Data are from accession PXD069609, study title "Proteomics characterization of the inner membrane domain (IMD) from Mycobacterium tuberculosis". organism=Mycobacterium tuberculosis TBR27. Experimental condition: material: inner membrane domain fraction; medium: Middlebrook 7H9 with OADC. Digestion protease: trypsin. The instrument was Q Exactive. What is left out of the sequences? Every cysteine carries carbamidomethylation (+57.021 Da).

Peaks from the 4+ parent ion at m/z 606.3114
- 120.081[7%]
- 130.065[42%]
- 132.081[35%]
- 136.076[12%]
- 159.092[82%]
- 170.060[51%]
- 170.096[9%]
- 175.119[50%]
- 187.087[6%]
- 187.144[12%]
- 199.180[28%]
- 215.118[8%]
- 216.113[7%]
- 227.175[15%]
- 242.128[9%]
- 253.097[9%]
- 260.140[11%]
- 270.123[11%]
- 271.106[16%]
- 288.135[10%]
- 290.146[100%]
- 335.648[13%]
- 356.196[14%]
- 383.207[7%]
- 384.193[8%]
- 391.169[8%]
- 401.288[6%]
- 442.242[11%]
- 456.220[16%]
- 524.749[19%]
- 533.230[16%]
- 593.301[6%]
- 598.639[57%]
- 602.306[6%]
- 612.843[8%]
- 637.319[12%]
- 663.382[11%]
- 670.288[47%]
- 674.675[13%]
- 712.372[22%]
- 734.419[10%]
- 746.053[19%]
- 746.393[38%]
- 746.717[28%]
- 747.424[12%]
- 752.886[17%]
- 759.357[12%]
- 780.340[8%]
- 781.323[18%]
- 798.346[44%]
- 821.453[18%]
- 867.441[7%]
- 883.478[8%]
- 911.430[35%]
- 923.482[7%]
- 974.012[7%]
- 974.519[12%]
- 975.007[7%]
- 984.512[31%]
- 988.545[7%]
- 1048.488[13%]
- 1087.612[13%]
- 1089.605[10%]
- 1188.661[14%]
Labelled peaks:
immonium Y	136.08
immonium W	159.09
y1	175.12
int(LL-CO)	199.18
int(LL)	227.18
a2	260.14
b2-H2O	270.12
b2	288.14
y2	290.15
y5 2+	335.65
y7 2+	456.22
y8 2+	524.75
y4	533.23
y14 3+	598.64
y5	670.29
y16 3+	674.68
y17 3+	712.37
y18 3+	746.05
y18 3+ 13C	746.39
y18 3+ 13C2	746.72
y6-H2O	780.34
y6-NH3	781.32
y6	798.35
y7	911.43
y8	1048.49
Proposed sequence: WTLLDYRDIVVHIQHQDDR
Est. probability: 99%
Calculated mass: 2421.2189 Da | Protein: Ribosomal silencing factor RsfS (rsfS, A0A2I7W9H7) | Protein positions: 105-123 | Protein's organism: Mycobacterium tuberculosis | Order not shown by the fragments: L4-D5, Y6-V11, Q16-D17